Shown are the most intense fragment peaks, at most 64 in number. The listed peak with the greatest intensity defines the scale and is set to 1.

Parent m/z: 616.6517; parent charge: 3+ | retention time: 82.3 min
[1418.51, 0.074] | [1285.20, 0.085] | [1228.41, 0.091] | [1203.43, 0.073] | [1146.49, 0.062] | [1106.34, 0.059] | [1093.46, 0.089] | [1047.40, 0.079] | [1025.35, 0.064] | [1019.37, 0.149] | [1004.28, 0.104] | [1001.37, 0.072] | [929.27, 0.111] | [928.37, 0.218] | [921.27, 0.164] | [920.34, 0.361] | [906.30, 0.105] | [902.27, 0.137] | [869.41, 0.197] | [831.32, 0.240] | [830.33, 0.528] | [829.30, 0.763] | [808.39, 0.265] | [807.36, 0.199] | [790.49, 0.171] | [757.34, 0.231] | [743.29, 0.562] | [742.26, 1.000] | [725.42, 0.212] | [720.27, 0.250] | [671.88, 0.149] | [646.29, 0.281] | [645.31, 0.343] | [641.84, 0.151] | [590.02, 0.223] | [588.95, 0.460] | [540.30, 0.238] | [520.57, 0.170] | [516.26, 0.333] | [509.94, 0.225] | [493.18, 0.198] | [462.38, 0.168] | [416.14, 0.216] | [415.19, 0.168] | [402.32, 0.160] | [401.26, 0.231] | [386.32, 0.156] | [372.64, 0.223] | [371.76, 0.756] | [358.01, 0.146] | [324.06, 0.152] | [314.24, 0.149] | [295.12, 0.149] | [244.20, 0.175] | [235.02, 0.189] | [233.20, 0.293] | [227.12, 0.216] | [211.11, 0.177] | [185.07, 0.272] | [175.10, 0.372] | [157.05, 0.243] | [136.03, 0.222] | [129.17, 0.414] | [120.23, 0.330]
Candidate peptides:
* FDDDKVSIVSPEDILR - 99%
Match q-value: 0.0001 | Order taken from the database: F1-D4, K5-V6
Peak annotations:
157.05,y1-H2O
175.10,y1
235.02,a2
371.76,y6 2+
401.26,y3
415.19,y7 2+
493.18,b4
516.26,y4
645.31,y5
720.27,b6
725.42,y6-NH3
742.26,y6
743.29,y6 13C
807.36,b7
829.30,y7
830.33,y7 13C
920.34,b8
921.27,b8 13C
928.37,y8
929.27,y8 13C
1001.37,b9-H2O
1019.37,b9
1106.34,b10
1203.43,b11

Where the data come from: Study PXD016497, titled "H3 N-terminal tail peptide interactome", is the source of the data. organism=Xenopus laevis. Sample details: material: egg extract; extract: biotinylated H3.3 N-terminal tail peptide pull-down, streptavidin beads. The proteins were cleaved with trypsin. The spectra come from Orbitrap Fusion, and fragmentation was by HCD. Low-resolution MS/MS; allow 0.5 m/z on fragment masses.